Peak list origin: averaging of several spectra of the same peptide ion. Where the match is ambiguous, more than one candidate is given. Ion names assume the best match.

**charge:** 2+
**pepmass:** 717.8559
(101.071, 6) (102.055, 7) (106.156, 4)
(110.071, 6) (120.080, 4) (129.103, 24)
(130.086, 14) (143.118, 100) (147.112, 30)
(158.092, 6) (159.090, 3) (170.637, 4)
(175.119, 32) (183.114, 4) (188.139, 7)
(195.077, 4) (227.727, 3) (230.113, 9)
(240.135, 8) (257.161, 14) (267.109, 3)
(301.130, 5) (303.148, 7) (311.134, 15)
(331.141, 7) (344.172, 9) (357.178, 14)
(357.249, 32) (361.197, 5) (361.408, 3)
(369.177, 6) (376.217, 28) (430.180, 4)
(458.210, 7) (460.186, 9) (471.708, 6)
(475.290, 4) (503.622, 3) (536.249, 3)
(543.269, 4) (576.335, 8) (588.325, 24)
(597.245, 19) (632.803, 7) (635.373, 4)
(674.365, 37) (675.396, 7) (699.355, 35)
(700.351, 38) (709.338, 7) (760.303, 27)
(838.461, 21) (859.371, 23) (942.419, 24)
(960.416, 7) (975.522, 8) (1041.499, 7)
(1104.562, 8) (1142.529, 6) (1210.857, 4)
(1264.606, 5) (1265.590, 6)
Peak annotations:
147.112 y1
376.217 y3
475.290 y4
576.335 y5
675.396 y6
838.461 y7
975.522 y8
1104.562 y9
1264.606 y10
632.803 y10++
331.141 b2
460.186 b3
597.245 b4
760.303 b5
859.371 b6
430.180 b6++
960.416 b7
129.103 y1-H2O
130.086 y1-NH3
257.161 y2-H2O
942.419 b7-H2O
471.708 b7-H2O++
1041.499 b8-H2O
1142.529 b9-H2O
143.118 a1
303.148 a2
709.338 precursor-NH3++
230.113 int TQ
267.109 int EH
301.130 int HY
101.071 immonium Q
102.055 immonium E
110.071 immonium H
1265.590 y10 M+1
Peptide call: [Carbamidomethyl]-IC[Carbamidomethyl]EHYVTVTQK
Assignment confidence: 99%
Theoretical neutral mass: 1433.6973 Da
Protein match: 2-dehydro-3-deoxyphosphooctonate aldolase (kdsA, P0A715)
Protein positions: 37-47

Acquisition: Sample origin: Escherichia coli. For these spectra the fragmentation method was HCD.